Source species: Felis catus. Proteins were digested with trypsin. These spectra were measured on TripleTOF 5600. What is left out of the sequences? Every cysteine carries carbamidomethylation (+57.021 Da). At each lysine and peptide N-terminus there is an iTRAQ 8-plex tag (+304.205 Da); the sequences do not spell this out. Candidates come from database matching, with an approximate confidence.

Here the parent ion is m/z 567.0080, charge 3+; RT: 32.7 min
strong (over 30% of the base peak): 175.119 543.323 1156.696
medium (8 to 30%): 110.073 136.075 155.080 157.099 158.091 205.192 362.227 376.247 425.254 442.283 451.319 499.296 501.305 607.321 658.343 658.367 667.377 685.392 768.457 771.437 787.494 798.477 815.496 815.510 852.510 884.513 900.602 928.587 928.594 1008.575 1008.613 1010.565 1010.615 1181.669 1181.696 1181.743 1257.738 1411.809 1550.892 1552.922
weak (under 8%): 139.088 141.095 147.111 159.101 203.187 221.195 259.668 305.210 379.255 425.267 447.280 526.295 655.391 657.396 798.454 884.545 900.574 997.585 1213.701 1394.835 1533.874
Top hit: GRPSLILDTPGLR 99%
Modified residues: only the fixed ones; Molecular formula: C68[13C]7H131N22[15N]O21; Calculated mass: 1698.0095 Da; Precursor error: -4.3 ppm; Matched intensity: 54%; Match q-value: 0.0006; From protein: SH3 domain-containing protein (NEBL, A0ABI7Y4Q7); Protein positions: 726-738; Species: Felis catus; Order not shown by the fragments: P3-S4, P10-G11
Annotation: int. PG at 155.080 | y1-NH3 at 158.091 | y1 at 175.119 | b2^2+ at 259.668 | whole tag at 305.210 | b1 at 362.227 | y4-NH3 at 425.254 | y4 at 442.283 | b2-NH3 at 501.305 | y5-NH3 at 526.295 | y5 at 543.323 | y6 at 658.343 | b4-NH3 at 685.392 | y7 at 771.437 | b5-NH3 at 798.477 | b5 at 815.510 | y8 at 884.513 | b6 at 928.587 | y9 at 997.585 | b8 at 1156.696 | y11 at 1181.696 | b9 at 1257.738 | b11 at 1411.809